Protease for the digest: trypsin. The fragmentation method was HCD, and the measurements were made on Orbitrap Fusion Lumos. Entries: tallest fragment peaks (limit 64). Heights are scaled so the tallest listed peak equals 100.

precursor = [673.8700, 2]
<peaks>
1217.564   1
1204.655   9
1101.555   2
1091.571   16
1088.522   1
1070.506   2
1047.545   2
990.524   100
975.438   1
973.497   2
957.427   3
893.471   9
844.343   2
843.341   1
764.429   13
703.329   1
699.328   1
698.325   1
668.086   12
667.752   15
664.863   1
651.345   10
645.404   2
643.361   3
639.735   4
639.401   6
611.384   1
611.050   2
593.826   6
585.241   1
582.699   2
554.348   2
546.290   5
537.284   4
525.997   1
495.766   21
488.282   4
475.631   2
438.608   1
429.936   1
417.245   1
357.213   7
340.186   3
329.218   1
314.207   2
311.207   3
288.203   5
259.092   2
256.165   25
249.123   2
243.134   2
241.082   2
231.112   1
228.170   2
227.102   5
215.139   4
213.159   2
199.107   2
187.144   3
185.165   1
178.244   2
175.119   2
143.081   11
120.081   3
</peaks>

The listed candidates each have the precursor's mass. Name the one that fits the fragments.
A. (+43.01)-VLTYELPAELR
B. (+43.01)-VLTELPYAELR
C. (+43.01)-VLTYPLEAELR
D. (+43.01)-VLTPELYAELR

D, which is (+43.01)-VLTPELYAELR. b and y ions matched to peaks: 12 for A, 13 for B, 12 for C and 15 for D.

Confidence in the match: 0.85
Annotation:
143.081  b1
175.119  y1
187.144  internal LT-CO
199.107  internal TP
215.139  internal LT
227.102  internal PE
228.170  a2
243.134  internal EL
256.165  b2
288.203  y2
329.218  a3
340.186  internal PEL
357.213  b3
417.245  y3
488.282  y4
495.766  y8^2+
537.284  y9-H2O^2+
546.290  y9^2+
593.826  y10-H2O^2+
651.345  y5
664.863  precursor-H2O^2+
703.329  internal PELYAE
764.429  y6
893.471  y7
973.497  y8-NH3
990.524  y8
1091.571  y9
1204.655  y10